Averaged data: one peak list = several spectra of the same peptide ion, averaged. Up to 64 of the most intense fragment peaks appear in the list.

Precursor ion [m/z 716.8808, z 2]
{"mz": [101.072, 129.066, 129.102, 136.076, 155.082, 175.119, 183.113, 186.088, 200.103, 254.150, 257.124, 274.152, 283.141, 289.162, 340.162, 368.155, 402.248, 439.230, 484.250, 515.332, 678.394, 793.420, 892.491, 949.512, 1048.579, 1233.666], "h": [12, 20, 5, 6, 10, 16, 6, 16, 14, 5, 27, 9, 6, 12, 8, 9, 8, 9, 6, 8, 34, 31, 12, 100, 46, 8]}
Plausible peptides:
* GAAGQVGVDYLINR | 0.99
Share of listed intensity explained: 87% | Cleavages seen: 12 of 13 | Organism: Escherichia coli | Order not shown by the fragments: G1-A2
Peak annotations: 101.072 a2 | 129.066 b2 | 136.076 imm. Y | 175.119 y1 | 186.088 int(GQ) | 200.103 b3 | 257.124 b4 | 289.162 y2 | 368.155 b5-NH3 | 402.248 y3 | 484.250 b6 | 515.332 y4 | 678.394 y5 | 793.420 y6 | 892.491 y7 | 949.512 y8 | 1048.579 y9 | 1233.666 y11

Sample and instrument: The biological source of the sample is Escherichia coli. The fragments were produced by HCD.